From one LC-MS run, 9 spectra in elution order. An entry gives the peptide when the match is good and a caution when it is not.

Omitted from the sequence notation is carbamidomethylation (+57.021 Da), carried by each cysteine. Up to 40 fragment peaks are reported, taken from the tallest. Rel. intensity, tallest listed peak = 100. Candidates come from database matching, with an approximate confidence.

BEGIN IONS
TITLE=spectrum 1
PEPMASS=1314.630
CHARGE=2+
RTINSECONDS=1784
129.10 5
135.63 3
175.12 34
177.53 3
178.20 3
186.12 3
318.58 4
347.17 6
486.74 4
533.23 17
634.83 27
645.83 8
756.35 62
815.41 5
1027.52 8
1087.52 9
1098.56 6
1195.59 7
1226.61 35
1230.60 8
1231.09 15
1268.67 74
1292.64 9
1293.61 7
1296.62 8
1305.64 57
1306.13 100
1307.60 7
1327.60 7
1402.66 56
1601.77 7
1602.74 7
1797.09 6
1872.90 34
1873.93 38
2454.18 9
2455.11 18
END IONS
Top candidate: APASEKGDGTLAQPSTSSQGPKGEGDR
Estimated confidence: 90%
Modified residues: none
Molecular formula: C106H174N34O44
Theoretical neutral mass: 2627.2423 Da
Bonds covered: 9 of 26
Labelled peaks: {"175.12": "y1", "186.12": "internal-KG", "347.17": "y3", "533.23": "y5", "756.35": "b8", "815.41": "y8", "1027.52": "b11", "1098.56": "b12", "1226.61": "b13", "1230.60": "y25(2+)", "1231.09": "y25(2+) iso1", "1305.64": "precursor-H2O(2+)", "1306.13": "precursor-NH3(2+)", "1402.66": "y14", "1601.77": "y16", "1872.90": "y19", "2454.18": "b26"}

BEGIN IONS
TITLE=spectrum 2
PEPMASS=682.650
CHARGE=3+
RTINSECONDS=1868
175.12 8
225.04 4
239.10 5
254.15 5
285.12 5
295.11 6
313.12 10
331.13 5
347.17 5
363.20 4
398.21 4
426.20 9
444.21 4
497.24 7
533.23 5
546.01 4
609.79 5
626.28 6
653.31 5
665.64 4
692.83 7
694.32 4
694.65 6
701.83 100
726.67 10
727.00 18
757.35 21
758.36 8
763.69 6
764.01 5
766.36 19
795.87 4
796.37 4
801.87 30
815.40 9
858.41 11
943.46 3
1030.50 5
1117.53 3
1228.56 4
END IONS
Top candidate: GDGTLAQ(deam)PSTSSQGPKGEGDR
Estimated confidence: 90%
Modified residues: deamidation on Q7
Molecular formula: C81H132N26O36
Theoretical neutral mass: 2044.9298 Da
Bonds covered: 13 of 20
Labelled peaks: {"175.12": "y1", "313.12": "b4-H2O", "331.13": "b4", "347.17": "y3", "426.20": "b5-H2O", "444.21": "b5", "497.24": "b6-H2O", "533.23": "y5", "609.79": "y12(2+)", "626.28": "b7-H2O", "653.31": "y13(2+)", "692.83": "y14-H2O(2+)", "701.83": "y14(2+)", "766.36": "y15(2+)", "801.87": "y16(2+)", "815.40": "y8", "858.41": "y17(2+)", "943.46": "y9", "1030.50": "y10", "1117.53": "y11"}

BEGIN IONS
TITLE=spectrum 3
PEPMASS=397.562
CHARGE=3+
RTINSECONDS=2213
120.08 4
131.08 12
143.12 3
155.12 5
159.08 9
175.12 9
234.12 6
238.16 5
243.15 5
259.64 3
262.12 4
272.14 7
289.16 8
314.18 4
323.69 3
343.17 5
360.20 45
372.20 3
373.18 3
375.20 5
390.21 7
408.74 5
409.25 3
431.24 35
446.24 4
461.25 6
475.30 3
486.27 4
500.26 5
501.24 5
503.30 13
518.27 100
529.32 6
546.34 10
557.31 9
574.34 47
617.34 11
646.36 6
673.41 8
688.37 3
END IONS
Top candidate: KNFIAVSAANR
Estimated confidence: 99%
Modified residues: none
Molecular formula: C52H87N17O15
Theoretical neutral mass: 1189.6568 Da
Bonds covered: 9 of 10
Labelled peaks: {"120.08": "immonium F", "131.08": "internal-SA-CO", "159.08": "internal-SA", "175.12": "y1", "234.12": "internal-NF-CO", "243.15": "b2", "259.64": "y5(2+)", "262.12": "internal-NF", "272.14": "y2-NH3", "289.16": "y2", "343.17": "y3-NH3", "360.20": "y3", "372.20": "b3-H2O", "375.20": "internal-NFI", "390.21": "b3", "431.24": "y4", "446.24": "internal-NFIA", "475.30": "a4", "486.27": "b4-NH3", "500.26": "y5-H2O", "501.24": "y5-NH3", "503.30": "b4", "518.27": "y5", "546.34": "a5", "557.31": "b5-NH3", "574.34": "b5", "617.34": "y6", "673.41": "b6", "688.37": "y7"}

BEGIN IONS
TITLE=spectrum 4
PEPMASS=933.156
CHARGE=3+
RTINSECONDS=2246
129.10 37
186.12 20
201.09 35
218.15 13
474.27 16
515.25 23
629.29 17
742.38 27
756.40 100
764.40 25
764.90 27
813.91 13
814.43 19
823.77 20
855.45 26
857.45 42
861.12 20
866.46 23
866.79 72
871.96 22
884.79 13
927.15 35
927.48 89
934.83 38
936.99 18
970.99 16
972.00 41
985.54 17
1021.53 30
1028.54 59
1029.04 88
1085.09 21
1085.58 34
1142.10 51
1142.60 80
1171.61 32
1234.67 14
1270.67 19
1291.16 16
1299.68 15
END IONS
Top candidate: AEEGKNILAESQKEVGEKTPGQAGQAK
Estimated confidence: 99%
Modified residues: none
Molecular formula: C117H197N35O44
Theoretical neutral mass: 2796.4254 Da
Bonds covered: 14 of 26
Labelled peaks: {"129.10": "y1-H2O", "186.12": "internal-GK", "201.09": "b2", "218.15": "y2", "474.27": "y5", "515.25": "b5", "629.29": "b6", "742.38": "b7", "756.40": "y8", "764.40": "b14(2+)", "764.90": "b14(2+) iso1", "813.91": "b15(2+)", "855.45": "b8", "857.45": "y9", "866.46": "y25(3+)", "871.96": "y17(2+)", "927.15": "precursor-H2O(3+)", "927.48": "precursor-NH3(3+)", "970.99": "b18(2+)", "972.00": "y19(2+)", "985.54": "y10", "1021.53": "b19(2+)", "1028.54": "y20(2+)", "1029.04": "y20(2+) iso1", "1085.09": "y21(2+)", "1085.58": "y21(2+) iso1", "1142.10": "y22(2+)", "1142.60": "y22(2+) iso1", "1171.61": "y12", "1234.67": "y24(2+)", "1270.67": "y13"}

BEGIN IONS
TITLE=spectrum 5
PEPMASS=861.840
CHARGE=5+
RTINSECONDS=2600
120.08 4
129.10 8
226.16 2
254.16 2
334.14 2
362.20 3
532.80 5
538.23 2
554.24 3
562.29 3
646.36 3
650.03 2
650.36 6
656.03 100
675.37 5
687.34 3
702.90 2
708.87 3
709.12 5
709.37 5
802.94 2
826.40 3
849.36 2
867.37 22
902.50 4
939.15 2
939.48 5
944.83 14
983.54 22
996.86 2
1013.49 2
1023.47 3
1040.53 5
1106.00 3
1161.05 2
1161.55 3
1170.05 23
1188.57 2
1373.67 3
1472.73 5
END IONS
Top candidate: KPPSEASELTFEGVPMTHSPTDPRPAKAEEGKNILAESQK at M+1
Estimated confidence: 90%
Modified residues: none
Molecular formula: C186H299N51O64S
Theoretical neutral mass: 4303.1431 Da
Bonds covered: 13 of 39
Labelled peaks: {"120.08": "immonium F", "129.10": "y1-H2O", "226.16": "b2", "254.16": "internal-PR", "334.14": "internal-FEG", "362.20": "y3", "554.24": "internal-PMTHS", "562.29": "y5", "656.03": "y18(3+)", "675.37": "y6", "687.34": "b13(2+)", "826.40": "b8", "902.50": "y8", "939.48": "b9", "944.83": "y26(3+)", "983.54": "y18(2+)", "996.86": "y28(3+)", "1013.49": "b19(2+)", "1040.53": "b10", "1161.05": "b22-H2O(2+)", "1161.55": "b22-NH3(2+)", "1170.05": "b22(2+)", "1373.67": "b13", "1472.73": "b14"}

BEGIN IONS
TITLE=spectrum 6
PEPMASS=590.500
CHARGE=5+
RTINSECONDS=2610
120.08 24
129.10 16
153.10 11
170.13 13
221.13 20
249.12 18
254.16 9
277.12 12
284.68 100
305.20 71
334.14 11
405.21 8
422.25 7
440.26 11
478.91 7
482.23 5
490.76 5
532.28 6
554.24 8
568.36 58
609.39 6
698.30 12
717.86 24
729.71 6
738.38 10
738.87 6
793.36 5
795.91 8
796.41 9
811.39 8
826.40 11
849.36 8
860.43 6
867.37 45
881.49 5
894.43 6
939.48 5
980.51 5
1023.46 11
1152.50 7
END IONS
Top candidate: (ac)-KPPSEASELTFEGVPMTHSPTDPRPAK
Estimated confidence: 60%
Labelled peaks: {"120.08": "immonium F", "129.10": "y1-H2O", "284.68": "y5(2+)", "334.14": "internal-FEG", "422.25": "internal-PRPA", "478.91": "y13(3+)", "482.23": "internal-PPSEA", "554.24": "internal-PMTHS", "568.36": "y5", "717.86": "y13(2+)", "795.91": "y15(2+)", "796.41": "y15(2+) iso1", "860.43": "y16(2+)", "881.49": "y8"}

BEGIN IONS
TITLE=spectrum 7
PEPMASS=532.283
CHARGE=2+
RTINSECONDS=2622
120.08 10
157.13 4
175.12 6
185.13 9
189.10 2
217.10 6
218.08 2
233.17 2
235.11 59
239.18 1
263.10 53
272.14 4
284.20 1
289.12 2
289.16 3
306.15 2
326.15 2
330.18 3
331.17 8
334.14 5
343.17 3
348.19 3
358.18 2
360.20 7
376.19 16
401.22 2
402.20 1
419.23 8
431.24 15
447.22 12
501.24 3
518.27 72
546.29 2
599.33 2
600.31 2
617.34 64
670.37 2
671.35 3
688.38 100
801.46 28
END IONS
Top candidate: N(deam)FIAVSAANR
Estimated confidence: 99%
Modified residues: deamidation on N1
Molecular formula: C46H74N14O15
Theoretical neutral mass: 1062.5458 Da
Bonds covered: 8 of 9
Labelled peaks: {"120.08": "immonium F", "157.13": "internal-IA-CO", "175.12": "y1", "185.13": "internal-IA", "235.11": "a2", "263.10": "b2", "272.14": "y2-NH3", "284.20": "internal-IAV", "289.16": "y2", "343.17": "y3-NH3", "348.19": "a3", "358.18": "b3-H2O", "360.20": "y3", "376.19": "b3", "419.23": "a4", "431.24": "y4", "447.22": "b4", "501.24": "y5-NH3", "518.27": "y5", "546.29": "b5", "599.33": "y6-H2O", "600.31": "y6-NH3", "617.34": "y6", "670.37": "y7-H2O", "671.35": "y7-NH3", "688.38": "y7", "801.46": "y8"}

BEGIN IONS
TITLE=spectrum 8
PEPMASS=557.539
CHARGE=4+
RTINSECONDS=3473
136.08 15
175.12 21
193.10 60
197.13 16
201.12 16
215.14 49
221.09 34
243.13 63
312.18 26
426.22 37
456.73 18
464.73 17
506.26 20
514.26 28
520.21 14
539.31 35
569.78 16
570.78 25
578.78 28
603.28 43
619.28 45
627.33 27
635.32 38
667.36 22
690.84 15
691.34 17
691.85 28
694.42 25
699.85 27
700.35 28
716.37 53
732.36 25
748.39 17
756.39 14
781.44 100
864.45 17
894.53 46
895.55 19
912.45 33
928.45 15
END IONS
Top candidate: DKEM(ox)VLLEIEVMNQLNHR
Estimated confidence: 90%
Alternative assignments: DKEMVLLEIEVM(ox)NQLNHR - 5%
The peaks do not settle the modification site.
Modified residues: oxidation on M4
Molecular formula: C94H159N27O31S2
Theoretical neutral mass: 2226.1137 Da
Bonds covered: 13 of 17
Labelled peaks, assuming the first: {"175.12": "y1", "312.18": "y2", "426.22": "y3", "456.73": "y7(2+)", "506.26": "y8(2+)", "520.21": "b4", "539.31": "y4", "570.78": "y9(2+)", "619.28": "b5", "627.33": "y10(2+)", "667.36": "y5", "691.85": "y11(2+)", "732.36": "b6", "748.39": "y12(2+)", "912.45": "y7"}

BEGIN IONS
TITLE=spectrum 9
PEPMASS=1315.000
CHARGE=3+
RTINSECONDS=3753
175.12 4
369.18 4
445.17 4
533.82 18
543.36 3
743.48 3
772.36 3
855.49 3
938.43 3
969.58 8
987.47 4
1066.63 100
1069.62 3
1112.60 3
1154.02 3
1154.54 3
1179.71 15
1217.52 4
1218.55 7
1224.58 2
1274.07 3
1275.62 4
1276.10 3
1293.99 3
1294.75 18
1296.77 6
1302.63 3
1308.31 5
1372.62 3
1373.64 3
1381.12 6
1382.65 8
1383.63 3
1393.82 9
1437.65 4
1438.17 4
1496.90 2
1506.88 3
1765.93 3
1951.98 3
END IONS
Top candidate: (ac)-DALSISNAHTVDFYTESVWEELVDLPPETVLAALR
Estimated confidence: 90%
Modified residues: acetylation on the N-terminus
Molecular formula: C178H272N42O59
Theoretical neutral mass: 3941.9575 Da
Bonds covered: 10 of 34
Labelled peaks: {"175.12": "y1", "445.17": "internal-WEE", "533.82": "y10(2+)", "543.36": "y5", "743.48": "y7", "855.49": "y8-NH3", "938.43": "b17-H2O(2+)", "969.58": "y9", "1066.63": "y10", "1154.54": "b20(2+)", "1179.71": "y11", "1294.75": "y12", "1373.64": "b24-H2O(2+)", "1382.65": "b24(2+)", "1393.82": "y13", "1506.88": "y14"}

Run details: The sample under study is from Homo sapiens. Protease for the digest: trypsin. The fragments were produced by HCD.